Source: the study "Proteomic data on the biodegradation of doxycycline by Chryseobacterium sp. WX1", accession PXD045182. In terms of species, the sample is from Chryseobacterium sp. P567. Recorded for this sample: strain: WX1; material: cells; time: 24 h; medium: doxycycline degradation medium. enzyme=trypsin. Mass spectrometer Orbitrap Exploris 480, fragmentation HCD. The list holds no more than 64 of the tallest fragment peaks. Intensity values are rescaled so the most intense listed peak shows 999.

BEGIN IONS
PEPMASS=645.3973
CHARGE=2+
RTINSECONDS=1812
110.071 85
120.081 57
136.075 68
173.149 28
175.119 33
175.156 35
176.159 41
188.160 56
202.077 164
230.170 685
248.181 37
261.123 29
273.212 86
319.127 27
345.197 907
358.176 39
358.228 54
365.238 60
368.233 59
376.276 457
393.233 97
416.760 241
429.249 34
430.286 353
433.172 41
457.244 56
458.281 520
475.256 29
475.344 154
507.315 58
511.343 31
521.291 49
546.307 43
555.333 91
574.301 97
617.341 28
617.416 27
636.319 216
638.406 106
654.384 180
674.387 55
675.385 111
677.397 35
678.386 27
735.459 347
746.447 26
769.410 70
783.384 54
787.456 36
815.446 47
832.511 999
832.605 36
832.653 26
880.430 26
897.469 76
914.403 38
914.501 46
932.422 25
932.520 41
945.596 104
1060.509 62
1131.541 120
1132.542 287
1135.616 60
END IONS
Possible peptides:
1. [TMT6plex]-DIPPYVK[TMT6plex]	0.99
PTMs: a TMT 6/10/11-plex tag on the N-terminus and a TMT 6/10/11-plex tag on K7; Elemental formula: C56[13C]8H102N10[15N]2O15; Theoretical neutral mass: 1288.7797 Da; Error: +0.3 ppm; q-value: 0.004; Neutral mass: 1288.780 Da; Order taken from the database: none
Annotated peaks: 136.075 imm(Y), 230.170 cleaved tag, 261.123 int. PY, 345.197 b1, 358.176 int. PPY, 368.233 y4++, 376.276 y1, 416.760 y5++, 430.286 a2, 457.244 int. PPYV, 458.281 b2, 475.344 y2, 555.333 b3, 638.406 y3, 735.459 y4, 787.456 a5, 815.446 b5, 832.511 y5, 945.596 y6